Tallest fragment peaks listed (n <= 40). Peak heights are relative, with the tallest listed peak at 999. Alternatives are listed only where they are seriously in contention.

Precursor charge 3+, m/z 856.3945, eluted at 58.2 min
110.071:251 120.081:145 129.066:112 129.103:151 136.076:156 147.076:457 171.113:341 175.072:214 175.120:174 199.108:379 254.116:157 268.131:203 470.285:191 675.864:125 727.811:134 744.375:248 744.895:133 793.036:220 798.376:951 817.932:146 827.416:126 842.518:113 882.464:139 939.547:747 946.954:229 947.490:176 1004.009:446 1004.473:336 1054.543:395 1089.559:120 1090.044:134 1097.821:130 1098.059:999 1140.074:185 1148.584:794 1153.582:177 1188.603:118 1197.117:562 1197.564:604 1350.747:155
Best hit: SSPTSTNEEFHC[Carbamidomethyl]NHPFLFFIR, probability 0.90
Modifications: carbamidomethylation on C12
Calculated monoisotopic mass: 2566.1699 Da
Species: Homo sapiens
Observed mass: 2566.162 Da
Stretches of unproven order: P3-N7, E8-F10, H11-H14, P15-I20
Ion assignments: H immonium = 110.071 | F immonium = 120.081 | a2 = 147.076 | b2 = 175.072 | y1 = 175.120 | b3-H2O = 254.116 | y11++ = 744.375 | y19+++ = 798.376 | y7 = 939.547 | y14++ = 946.954

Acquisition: Taxonomy: Homo sapiens. Fragment ions were generated by HCD.